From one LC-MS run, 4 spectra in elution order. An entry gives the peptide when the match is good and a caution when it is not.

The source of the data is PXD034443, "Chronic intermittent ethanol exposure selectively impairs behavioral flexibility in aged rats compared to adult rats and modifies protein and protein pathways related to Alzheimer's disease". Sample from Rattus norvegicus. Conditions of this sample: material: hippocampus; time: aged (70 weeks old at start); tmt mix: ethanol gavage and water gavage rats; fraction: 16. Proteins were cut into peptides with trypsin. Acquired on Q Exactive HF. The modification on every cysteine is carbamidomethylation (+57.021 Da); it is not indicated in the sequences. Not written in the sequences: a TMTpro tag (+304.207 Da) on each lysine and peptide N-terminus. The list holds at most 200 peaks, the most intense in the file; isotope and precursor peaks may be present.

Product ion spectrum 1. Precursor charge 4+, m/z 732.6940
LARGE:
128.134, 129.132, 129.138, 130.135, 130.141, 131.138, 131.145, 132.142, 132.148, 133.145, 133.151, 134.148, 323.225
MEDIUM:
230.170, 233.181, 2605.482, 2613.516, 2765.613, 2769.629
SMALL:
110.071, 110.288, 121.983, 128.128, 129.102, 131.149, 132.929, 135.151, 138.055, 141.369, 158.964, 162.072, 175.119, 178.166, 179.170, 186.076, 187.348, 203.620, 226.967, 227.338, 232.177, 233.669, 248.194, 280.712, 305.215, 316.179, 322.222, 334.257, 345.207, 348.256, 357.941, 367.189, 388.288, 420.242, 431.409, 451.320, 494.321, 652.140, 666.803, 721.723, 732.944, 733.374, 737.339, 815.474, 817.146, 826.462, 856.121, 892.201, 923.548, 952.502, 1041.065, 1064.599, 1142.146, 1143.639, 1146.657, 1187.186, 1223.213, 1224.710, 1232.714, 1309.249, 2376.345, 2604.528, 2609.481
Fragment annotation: none
Proposed sequence: unassigned

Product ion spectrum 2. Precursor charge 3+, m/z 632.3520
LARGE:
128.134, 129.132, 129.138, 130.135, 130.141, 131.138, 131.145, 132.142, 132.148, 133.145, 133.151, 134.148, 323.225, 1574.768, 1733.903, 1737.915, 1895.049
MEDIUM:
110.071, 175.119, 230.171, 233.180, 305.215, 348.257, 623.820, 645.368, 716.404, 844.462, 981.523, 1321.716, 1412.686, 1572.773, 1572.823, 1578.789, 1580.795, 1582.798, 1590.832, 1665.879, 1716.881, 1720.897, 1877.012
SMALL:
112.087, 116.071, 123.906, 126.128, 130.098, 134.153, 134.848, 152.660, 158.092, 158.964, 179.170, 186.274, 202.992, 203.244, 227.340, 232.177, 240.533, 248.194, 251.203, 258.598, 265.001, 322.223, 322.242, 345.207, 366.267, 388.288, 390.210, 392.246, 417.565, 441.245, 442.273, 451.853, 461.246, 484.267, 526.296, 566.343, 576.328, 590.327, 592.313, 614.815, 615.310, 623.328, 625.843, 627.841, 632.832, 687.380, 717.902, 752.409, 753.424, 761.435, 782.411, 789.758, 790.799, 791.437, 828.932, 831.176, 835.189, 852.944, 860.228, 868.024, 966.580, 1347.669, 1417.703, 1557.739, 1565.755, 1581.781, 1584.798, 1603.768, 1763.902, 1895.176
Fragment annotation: none
Proposed sequence: unknown

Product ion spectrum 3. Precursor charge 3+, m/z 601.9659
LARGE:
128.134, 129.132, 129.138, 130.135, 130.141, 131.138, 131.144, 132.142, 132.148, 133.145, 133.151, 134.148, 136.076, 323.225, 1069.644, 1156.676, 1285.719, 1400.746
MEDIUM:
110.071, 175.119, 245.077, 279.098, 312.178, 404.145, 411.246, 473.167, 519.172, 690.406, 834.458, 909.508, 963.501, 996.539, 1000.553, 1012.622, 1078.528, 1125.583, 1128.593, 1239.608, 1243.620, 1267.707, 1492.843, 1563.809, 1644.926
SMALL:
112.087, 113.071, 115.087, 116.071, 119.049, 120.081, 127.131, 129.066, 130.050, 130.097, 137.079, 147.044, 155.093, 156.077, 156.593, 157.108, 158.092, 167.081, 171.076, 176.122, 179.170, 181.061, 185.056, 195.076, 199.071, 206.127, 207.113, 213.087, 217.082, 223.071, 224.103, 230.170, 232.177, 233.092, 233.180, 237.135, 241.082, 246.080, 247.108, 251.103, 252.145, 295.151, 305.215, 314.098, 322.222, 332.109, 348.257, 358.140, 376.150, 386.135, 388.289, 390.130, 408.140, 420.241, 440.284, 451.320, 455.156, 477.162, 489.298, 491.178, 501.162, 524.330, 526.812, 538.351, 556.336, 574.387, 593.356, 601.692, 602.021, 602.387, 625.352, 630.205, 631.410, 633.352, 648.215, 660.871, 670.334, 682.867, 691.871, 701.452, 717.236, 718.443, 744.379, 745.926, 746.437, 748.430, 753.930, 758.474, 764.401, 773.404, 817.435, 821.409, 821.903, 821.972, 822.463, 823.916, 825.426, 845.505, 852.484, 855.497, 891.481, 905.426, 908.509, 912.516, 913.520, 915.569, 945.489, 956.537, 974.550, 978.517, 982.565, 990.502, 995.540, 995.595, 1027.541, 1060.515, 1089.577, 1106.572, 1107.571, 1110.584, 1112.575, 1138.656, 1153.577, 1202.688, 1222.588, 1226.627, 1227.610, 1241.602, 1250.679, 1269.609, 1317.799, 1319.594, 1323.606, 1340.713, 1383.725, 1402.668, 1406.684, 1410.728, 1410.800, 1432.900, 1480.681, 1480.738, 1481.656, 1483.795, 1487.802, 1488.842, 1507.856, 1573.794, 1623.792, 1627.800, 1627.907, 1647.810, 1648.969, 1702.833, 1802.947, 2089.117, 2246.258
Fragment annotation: none
Proposed sequence: not identified

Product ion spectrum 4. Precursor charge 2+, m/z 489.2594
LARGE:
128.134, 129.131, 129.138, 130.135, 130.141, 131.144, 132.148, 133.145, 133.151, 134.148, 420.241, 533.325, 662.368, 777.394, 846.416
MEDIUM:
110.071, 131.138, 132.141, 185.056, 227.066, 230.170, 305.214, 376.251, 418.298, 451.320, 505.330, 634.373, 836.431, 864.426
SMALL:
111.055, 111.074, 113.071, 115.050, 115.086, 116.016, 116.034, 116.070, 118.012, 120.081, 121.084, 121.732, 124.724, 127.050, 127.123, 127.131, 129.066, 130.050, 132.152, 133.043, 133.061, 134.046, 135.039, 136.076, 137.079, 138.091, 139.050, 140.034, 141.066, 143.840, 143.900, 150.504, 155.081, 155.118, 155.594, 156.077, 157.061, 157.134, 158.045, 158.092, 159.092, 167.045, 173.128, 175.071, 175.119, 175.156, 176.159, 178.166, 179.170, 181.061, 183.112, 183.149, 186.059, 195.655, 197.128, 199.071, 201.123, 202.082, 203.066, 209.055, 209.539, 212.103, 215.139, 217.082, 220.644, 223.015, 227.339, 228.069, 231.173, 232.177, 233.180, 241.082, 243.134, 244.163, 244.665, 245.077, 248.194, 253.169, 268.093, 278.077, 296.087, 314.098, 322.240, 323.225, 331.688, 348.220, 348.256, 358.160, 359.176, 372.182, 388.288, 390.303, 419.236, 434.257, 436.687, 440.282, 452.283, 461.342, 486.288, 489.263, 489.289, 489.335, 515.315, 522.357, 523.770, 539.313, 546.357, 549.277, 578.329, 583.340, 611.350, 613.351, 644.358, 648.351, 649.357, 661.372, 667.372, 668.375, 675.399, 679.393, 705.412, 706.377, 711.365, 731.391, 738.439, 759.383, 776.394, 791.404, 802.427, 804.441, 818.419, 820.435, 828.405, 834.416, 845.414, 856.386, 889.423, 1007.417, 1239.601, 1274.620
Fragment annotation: none
Proposed sequence: none found